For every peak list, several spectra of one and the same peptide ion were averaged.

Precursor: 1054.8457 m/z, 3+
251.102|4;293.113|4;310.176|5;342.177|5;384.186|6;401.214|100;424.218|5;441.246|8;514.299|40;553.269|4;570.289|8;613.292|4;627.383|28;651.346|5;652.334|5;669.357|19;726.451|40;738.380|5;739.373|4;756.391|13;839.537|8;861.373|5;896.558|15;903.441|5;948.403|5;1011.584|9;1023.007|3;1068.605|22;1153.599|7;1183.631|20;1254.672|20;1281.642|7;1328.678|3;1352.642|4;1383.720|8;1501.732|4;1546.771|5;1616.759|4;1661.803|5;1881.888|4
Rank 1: GVGQVEVSPNSVQGYDYEADGN[Deamidated]GIVLLPER
Probability correct: 99%
Formula: C137H212N36O50
Calculated mass: 3161.5153 Da
Share of listed intensity explained: 91%
Backbone bonds with an ion: 19 of 29
Protein match: Autoinducer 2-binding protein LsrB (lsrB, P76142)
Location: 298-327
Fragment assignments: {"y3": 401.214, "y4": 514.299, "y6": 726.451, "y5": 627.383, "y10": 1068.605, "y11": 1183.631, "y12": 1254.672, "b7": 669.357, "y8": 896.558, "b8": 756.391, "y9": 1011.584, "y13": 1383.720, "y7": 839.537, "b6": 570.289, "b5": 441.246, "b13": 1281.642, "y3-NH3": 384.186, "y15": 1661.803, "b4": 342.177, "b5-NH3": 424.218, "b8-H2O": 738.380, "b7-H2O": 651.346, "y14": 1546.771, "b7-NH3": 652.334, "int(YE)": 293.113, "b16": 1616.759, "b8-H2O iso1": 739.373, "y17": 1881.888, "b15": 1501.732, "y25-H2O++": 1352.642}

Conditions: The sample was obtained from Escherichia coli. Precursors were fragmented using HCD.